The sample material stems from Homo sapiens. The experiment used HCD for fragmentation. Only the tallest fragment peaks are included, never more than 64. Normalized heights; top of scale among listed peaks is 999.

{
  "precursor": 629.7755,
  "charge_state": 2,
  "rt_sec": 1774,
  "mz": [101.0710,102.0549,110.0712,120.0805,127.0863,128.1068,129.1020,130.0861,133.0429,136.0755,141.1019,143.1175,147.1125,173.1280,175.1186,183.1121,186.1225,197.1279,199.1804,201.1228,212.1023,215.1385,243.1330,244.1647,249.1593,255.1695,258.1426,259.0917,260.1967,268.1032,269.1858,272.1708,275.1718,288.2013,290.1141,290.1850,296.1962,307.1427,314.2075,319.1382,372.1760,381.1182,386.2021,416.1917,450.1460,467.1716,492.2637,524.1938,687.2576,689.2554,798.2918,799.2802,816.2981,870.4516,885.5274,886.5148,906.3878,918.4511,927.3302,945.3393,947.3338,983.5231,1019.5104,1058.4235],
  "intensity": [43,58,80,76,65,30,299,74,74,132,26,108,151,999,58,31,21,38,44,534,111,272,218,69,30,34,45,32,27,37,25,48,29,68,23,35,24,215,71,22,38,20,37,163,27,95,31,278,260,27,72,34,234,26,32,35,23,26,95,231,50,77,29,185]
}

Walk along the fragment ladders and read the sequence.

The neutral mass calculated from the precursor m/z 629.7755 and charge 2+ is 1257.536 Da.

Stepping through the y ions from the C-terminus, beginning from water plus a proton (19.018):
y1 147.1125: +128.0947 = K
y2 307.1427: +160.0302 = C(+57.02)
y3 467.1716: +160.0289 = C(+57.02)
y4 524.1938: +57.0222 = G
y5 687.2576: +163.0638 = Y
y6 816.2981: +129.0405 = E
y7 945.3393: +129.0412 = E
y8 1058.4235: +113.0842 = L/I
From the final y ion to the full peptide (MH+): 200.12 = a gap (could be L/I + S, or T + V, in either order)

b fragments, read from the N-terminus, starting with one proton (1.007):
b2 201.1228: +200.1155 = a gap (could be L/I + S, or T + V, in either order)
b3 314.2075: +113.0847 = L/I

Reading, N- to C-terminus: [200.1155 Da]LEEYGC(cam)C(cam)K (unresolved stretches are given as masses). L = Leu or Ile.

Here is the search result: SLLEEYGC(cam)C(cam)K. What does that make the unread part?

200.1155: SL, 200.116 by calculation
Total: 1257.537 Da calculated, 1257.536 Da from the precursor.

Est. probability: 0.99
Assigned peaks:
ion	m/z
y(1) +K	147.1125
y(2) +C(cam)	307.1427
y(3) +C(cam)	467.1716
y(4) +G	524.1938
y(5) +Y	687.2576
y(6) +E	816.2981
y(7) +E	945.3393
y(8) +L	1058.4235
b(2) +SL	201.1228
b(3) +L	314.2075
y(1)-H2O	129.1020
y(1)-NH3	130.0861
y(2)-NH3	290.1141
y(3)-NH3	450.1460
y(6)-H2O	798.2918
y(6)-NH3	799.2802
y(7)-H2O	927.3302
b(2)-H2O	183.1121
b(3)-H2O	296.1962
a(2)	173.1280
int(LE-CO)	215.1385
int(LE)	243.1330
int(EE)	259.0917
int(LEE)	372.1760
imm E	102.0549
imm C(cam)	133.0429
imm Y	136.0755